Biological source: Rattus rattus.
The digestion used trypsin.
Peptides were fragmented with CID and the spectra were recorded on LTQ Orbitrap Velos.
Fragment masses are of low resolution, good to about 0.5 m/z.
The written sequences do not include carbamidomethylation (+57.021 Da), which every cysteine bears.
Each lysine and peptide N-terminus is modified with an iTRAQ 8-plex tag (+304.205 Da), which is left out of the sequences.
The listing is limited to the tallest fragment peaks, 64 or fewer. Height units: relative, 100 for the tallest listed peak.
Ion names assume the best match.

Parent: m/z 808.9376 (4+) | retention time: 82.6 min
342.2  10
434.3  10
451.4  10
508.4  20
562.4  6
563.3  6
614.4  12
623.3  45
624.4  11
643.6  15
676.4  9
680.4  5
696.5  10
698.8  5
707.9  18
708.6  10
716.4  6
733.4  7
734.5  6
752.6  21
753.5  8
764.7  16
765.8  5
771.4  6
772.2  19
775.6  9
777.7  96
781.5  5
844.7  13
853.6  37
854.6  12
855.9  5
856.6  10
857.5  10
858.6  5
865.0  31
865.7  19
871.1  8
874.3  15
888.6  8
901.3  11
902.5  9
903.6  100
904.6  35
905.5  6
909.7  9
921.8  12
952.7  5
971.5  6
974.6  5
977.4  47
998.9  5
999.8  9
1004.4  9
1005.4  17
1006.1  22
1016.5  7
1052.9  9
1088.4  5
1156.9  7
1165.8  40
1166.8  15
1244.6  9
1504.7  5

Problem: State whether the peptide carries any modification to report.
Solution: None to report.

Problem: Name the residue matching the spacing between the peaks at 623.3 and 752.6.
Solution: The gap equals 129.3 and corresponds to glutamate (E), which has a residue mass of 129.0.

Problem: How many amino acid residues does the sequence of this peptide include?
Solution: It contains 21 residues.

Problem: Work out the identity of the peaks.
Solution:
451.4 → y1
508.4 → y2
623.3 → y3
752.6 → y4
643.6 → y6(2+)
707.9 → y7(2+)
764.7 → y8(2+)
865.0 → y10(2+)
921.8 → y11(2+)
1052.9 → y13(2+)
1165.8 → y15(2+)
777.7 → y15(3+)
434.3 → b1
563.3 → b2
676.4 → b3
733.4 → b4
903.6 → b6
1244.6 → b9
696.5 → b10(2+)
1504.7 → b11
974.6 → b15(2+)
1156.9 → y15-H2O(2+)
844.7 → b13-H2O(2+)
901.3 → b14-H2O(2+)
853.6 → y5 or b13(2+)
624.4 → y3 13C
753.5 → y4 13C
904.6 → b6 13C

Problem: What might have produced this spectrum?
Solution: EELGGLPEDFLNSLEKTEDGK (99%)